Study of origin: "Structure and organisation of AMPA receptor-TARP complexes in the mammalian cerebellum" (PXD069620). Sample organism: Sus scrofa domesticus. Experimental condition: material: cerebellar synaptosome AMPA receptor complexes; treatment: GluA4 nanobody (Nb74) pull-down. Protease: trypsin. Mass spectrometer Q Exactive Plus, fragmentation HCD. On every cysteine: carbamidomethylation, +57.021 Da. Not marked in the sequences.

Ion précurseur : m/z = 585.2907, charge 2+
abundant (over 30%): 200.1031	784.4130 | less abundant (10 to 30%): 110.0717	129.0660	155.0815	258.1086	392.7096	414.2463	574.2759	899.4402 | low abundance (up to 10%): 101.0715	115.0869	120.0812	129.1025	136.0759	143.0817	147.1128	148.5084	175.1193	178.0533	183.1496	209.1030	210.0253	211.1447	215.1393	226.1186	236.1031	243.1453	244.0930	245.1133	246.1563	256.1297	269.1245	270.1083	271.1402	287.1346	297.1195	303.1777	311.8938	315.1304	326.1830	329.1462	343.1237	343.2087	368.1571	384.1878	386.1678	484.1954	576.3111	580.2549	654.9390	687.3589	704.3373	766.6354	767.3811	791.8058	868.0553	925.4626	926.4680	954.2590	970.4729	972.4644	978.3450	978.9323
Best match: GAAADPLCAPAR
Confidence: secure, 99%
Elemental formula: C48H80N16O16S | Intensity explained: 67% | Bond coverage: 10 of 11
Peak labels: 101.0715 is a2, 115.0869 is internal AA-CO, 129.0660 is b2, 143.0817 is internal AA, 175.1193 is y1, 183.1496 is internal PL-CO, 200.1031 is b3, 211.1447 is internal PL, 243.1453 is a4, 246.1563 is y2, 258.1086 is internal AAD, 271.1402 is b4, 326.1830 is y3-NH3, 329.1462 is internal AAAD, 343.2087 is y3, 368.1571 is b5-H2O, 386.1678 is b5, 392.7096 is y7++, 414.2463 is y4, 574.2759 is y5, 687.3589 is y6, 767.3811 is y7-NH3, 784.4130 is y7, 899.4402 is y8, 970.4729 is y9